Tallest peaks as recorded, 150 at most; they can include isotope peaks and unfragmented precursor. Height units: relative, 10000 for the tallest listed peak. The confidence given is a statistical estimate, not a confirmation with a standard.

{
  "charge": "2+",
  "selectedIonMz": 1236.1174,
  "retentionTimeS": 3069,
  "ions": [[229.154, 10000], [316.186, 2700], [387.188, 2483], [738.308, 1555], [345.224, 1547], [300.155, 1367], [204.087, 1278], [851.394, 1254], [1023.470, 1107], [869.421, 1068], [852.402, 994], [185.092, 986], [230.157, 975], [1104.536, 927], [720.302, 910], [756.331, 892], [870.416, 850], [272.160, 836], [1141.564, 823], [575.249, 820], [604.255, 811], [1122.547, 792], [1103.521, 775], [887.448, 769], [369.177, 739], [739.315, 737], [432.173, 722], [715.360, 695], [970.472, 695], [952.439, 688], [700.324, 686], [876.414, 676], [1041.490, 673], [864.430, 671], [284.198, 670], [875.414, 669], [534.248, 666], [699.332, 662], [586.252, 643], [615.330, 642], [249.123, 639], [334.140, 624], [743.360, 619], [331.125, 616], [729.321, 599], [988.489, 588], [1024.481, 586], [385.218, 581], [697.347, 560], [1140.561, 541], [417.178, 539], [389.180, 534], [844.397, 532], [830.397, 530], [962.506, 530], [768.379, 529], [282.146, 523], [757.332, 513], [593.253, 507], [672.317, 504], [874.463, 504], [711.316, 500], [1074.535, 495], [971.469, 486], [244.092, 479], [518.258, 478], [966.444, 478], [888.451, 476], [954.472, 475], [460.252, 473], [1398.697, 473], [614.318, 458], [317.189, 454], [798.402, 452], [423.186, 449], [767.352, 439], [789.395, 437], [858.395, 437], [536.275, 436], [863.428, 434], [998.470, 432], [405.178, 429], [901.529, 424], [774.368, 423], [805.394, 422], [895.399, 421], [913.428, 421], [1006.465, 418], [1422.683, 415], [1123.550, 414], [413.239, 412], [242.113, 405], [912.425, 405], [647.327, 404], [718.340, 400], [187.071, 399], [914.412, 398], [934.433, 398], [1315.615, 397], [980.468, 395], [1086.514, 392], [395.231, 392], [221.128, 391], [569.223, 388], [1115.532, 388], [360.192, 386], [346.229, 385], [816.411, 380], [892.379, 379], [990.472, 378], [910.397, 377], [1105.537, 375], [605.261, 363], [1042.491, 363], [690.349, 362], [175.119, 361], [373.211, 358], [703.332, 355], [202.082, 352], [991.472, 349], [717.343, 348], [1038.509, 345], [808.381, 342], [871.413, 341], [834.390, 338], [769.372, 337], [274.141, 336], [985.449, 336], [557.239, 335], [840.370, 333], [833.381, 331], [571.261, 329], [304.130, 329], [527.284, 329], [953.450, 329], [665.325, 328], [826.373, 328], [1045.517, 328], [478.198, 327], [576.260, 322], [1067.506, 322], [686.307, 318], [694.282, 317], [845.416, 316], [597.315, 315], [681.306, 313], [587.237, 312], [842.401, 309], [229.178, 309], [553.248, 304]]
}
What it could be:
1. GEFTGTYITAVTATSNEIK[Acetyl]ESPL (90%)
Modifications: acetylation on K19
Elemental formula: C109H171N25O40
Theoretical neutral mass: 2470.2115 Da
Share of listed intensity explained: 42%
Organism: Gallus gallus
Identified fragments: b2 (187.071) | y2 (229.154) | y2 iso1 (230.157) | TAV internal (272.160) | TAT internal (274.141) | y3 (316.186) | y3 iso1 (317.189) | SNE internal (331.125) | b3 (334.140) | K[Acetyl]ES-H2O internal (369.177) | TAVT internal (373.211) | K[Acetyl]ES internal (387.188) | EIK[Acetyl]-H2O internal (395.231) | EIK[Acetyl] internal (413.239) | b4-H2O (417.178) | TGTY internal (423.186) | TSNE internal (432.173) | NEIK[Acetyl] internal (527.284) | b6-H2O (575.249) | b6 (593.253) | y5-H2O (597.315) | y5 (615.330) | b7-H2O (738.308) | b7-H2O iso1 (739.315) | b7 (756.331) | b7 iso1 (757.332) | b8-H2O (851.394) | b8-H2O iso1 (852.402) | b8 (869.421) | b9-H2O (952.439) | b9-H2O iso1 (953.450) | y8-NH3 (954.472) | b10-H2O (1023.470) | b10-H2O iso1 (1024.481) | b10 (1041.490) | b10 iso1 (1042.491) | b11-H2O (1122.547) | b11-H2O iso1 (1123.550) | b11 (1140.561) | y10-H2O (1141.564)

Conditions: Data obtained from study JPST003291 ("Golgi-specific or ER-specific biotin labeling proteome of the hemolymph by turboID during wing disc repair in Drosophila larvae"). Derived from Drosophila melanogaster. Sample details: material: larval hemolymph; genotype: fat body Mgat2-V5-TurboID (Golgi-targeted); treatment: wing disc ablation. Enzyme used for proteolysis: trypsin. The instrument was Q Exactive, and the fragmentation method was HCD.